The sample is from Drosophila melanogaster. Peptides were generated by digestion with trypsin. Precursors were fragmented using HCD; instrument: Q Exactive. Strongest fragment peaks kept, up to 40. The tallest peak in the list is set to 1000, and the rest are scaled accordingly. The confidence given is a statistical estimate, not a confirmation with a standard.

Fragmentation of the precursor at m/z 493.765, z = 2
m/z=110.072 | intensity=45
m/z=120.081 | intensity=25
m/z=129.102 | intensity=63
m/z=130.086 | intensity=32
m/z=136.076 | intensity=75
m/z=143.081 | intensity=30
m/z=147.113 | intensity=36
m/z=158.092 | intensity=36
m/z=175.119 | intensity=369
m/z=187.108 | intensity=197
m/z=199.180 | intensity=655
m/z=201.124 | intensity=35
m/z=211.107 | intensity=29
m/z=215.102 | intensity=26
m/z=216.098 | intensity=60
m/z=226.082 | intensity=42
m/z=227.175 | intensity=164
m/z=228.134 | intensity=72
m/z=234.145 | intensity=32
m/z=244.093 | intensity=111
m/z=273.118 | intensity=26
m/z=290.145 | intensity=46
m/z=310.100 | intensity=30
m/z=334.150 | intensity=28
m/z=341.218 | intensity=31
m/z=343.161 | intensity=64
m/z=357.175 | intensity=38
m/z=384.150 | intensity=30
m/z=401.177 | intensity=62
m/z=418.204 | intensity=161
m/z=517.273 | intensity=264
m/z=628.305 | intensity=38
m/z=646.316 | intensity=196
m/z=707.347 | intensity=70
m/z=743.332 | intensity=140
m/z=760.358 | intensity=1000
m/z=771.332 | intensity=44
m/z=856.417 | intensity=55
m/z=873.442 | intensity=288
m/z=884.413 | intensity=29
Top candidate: ILNEVQDR
P(correct): 0.90
Modified residues: none | Theoretical neutral mass: 985.5193 Da | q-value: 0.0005
Labelled peaks: 158.092 (y1-NH3), 175.119 (y1), 199.180 (a2), 216.098 (internal NE-CO), 226.082 (internal NE-H2O), 227.175 (b2), 228.134 (internal LN), 244.093 (internal NE), 273.118 (y2-NH3), 290.145 (y2), 341.218 (b3), 343.161 (internal NEV), 357.175 (internal LNE), 401.177 (y3-NH3), 418.204 (y3), 517.273 (y4), 628.305 (y5-H2O), 646.316 (y5), 743.332 (y6-NH3), 760.358 (y6), 856.417 (y7-NH3), 873.442 (y7)